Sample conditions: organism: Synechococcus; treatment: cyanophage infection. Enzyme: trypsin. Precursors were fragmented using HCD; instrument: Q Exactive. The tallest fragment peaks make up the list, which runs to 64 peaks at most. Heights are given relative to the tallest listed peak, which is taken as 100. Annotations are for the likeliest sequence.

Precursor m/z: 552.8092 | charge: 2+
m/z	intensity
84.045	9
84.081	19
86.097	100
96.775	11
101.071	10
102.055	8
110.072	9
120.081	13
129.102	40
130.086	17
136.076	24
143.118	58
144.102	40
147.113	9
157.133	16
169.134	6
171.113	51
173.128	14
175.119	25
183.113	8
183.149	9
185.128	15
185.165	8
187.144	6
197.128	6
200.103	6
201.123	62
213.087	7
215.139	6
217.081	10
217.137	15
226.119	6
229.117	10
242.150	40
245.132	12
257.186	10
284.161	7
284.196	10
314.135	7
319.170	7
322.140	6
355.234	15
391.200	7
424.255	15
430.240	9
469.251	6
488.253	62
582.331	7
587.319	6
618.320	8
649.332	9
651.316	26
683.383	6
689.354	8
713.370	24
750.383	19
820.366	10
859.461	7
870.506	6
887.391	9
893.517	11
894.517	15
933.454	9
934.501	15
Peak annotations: y1 +K 147.113 | y3 +PM(+15.99) 391.200 | y4 +P 488.253 | y5 +Y 651.316 | y6 +V 750.383 | y8 +AL 934.501 | b2 +AV 171.113 | b3 +A 242.150 | b4 +L 355.234 | y1-18 129.102 | y1-17 130.086 | y4-64 424.255 | y5-64 587.319 | y8-64 870.506 | a2 143.118 | AL-28 internal 157.133 | AL internal 185.128 | VAL internal 284.196 | imm(K-17) 84.081 | imm(L/I) 86.097 | imm(Y) 136.076
Top hit: AVALVYPPM(+15.99)K, high, 99%
Molecular formula: C52H85N11O13S; Monoisotopic mass: 1103.6049 Da; Error: -1.0 ppm; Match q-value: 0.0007; Measured neutral mass: 1103.604 Da; Order not fixed by the main ion series: A1-V2, P8-M9